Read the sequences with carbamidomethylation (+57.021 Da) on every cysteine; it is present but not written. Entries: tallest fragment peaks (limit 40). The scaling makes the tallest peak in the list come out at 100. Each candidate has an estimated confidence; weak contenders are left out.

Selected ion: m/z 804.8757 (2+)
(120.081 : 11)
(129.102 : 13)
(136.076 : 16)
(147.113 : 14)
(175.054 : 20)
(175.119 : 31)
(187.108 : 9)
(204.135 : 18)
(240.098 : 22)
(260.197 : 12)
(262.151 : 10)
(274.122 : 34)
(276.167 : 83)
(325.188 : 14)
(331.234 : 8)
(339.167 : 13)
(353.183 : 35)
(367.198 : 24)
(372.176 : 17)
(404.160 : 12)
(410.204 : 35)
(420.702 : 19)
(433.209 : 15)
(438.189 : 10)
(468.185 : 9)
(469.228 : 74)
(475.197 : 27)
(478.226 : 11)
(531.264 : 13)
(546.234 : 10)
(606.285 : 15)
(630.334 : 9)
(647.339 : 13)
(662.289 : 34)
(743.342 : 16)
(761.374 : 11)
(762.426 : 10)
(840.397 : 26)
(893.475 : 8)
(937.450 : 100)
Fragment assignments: 175.12 = y1 +R | 276.17 = y2 +T | 478.23 = y4 +SD | 606.29 = y5 +Q | 743.34 = y6 +H | 840.40 = y7 +P | 420.70 = y7++ | 937.45 = y8 +P | 469.23 = y8++ | 240.10 = b2 +(-17.03)-QQ | 353.18 = b3 +L | 410.20 = b4 +G | 325.19 = a3 | 433.21 = internal LGFD | 468.19 = internal HQSD | 662.29 = internal PPHQSD | 120.08 = immonium F
Ranking:
* (-17.03)-QQLGFDPPHQSDTR (99%)
Mods: cyclisation to pyroglutamate on the N-terminus | Monoisotopic mass: 1607.7328 Da | Backbone bonds with an ion: 10 of 13 | Protein match: Phospholipid-transporting ATPase IF (ATP11B, Q9Y2G3) | Position in protein: 7-20 | Species: Homo sapiens | Measured neutral mass: 1607.737 Da | Order not fixed by the main ion series: Q1-Q2, F5-D6, S11-D12

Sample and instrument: Organism: Homo sapiens. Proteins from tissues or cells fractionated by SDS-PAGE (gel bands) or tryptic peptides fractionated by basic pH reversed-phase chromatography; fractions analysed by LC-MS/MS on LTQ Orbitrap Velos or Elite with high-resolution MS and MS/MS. Sample details: clinical group: histologically normal; time: adult; material: CD4+ T cells; extract: basic reversed-phase peptide fractionation; method: basic reversed-phase fractionation, LTQ Orbitrap Elite; fraction: 14. Cleavage enzyme: trypsin. Precursors were fragmented using HCD.